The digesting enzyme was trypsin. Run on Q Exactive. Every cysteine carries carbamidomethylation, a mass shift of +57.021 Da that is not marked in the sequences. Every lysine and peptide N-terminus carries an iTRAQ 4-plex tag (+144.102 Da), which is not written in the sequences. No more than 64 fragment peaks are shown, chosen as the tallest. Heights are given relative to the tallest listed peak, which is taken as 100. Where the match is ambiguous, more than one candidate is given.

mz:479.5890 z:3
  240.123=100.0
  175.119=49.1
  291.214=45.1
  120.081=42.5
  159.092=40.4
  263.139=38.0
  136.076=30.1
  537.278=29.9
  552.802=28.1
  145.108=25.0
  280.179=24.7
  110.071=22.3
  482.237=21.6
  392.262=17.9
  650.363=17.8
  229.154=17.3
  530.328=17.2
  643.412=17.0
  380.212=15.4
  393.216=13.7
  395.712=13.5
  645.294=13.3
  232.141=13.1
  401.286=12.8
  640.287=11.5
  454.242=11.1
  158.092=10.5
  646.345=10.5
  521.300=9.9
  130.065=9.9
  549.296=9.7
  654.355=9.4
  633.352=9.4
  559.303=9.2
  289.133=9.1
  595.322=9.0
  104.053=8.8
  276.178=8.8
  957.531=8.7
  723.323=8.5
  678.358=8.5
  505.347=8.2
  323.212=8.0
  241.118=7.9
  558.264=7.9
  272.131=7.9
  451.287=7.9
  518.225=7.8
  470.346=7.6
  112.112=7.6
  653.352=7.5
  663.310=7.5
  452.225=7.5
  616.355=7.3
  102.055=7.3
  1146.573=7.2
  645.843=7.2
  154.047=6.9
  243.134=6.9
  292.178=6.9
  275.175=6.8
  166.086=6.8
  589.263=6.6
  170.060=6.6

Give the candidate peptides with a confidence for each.
SEQSSMLELLR
How sure: 99%

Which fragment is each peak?
175.12: y1
145.11: intact tag
530.33: y4
643.41: y5
645.29: b5-H2O
232.14: b1
401.29: y3
158.09: y1-NH3
104.05: immonium M
558.26: b4-H2O
663.31: b5
102.06: immonium E

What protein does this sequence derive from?
Vacuolar protein sorting-associated protein 53 homolog (Vps53, Q8CCB4), residues 781 to 791.

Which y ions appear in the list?
y1, y3, y4 and y5.

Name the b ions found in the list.
b1 and b5.